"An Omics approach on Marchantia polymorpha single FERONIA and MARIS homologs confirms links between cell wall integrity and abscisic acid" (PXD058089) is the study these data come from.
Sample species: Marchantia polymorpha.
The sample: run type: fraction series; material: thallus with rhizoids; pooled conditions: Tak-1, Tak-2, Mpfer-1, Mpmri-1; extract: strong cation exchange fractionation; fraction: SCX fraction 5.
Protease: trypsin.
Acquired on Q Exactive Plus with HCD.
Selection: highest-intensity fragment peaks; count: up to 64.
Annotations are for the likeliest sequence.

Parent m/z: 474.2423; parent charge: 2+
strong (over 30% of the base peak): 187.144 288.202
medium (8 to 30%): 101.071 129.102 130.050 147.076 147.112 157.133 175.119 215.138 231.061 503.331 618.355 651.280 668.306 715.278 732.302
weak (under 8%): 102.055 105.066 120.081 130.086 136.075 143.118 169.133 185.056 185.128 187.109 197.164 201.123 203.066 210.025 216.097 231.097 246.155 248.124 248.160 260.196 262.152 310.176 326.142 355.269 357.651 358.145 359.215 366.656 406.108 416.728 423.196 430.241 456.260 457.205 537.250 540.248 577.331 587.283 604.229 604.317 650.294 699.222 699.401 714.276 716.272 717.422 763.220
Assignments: 175.119: y1+, 503.331: y4+, 618.355: y5+, 717.422: y6+, 359.215: y6++, 416.728: y7++, 231.061: b2+, 203.066: a2+
Putative IDs:
1) DDVDSLKR [strong, 90%]
PTMs: none; Molecular formula: C38H66N12O16; Error: -2.0 ppm; Share of listed intensity explained: 13%; Bond coverage: 5 of 7; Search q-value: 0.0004; Neutral mass: 946.470 Da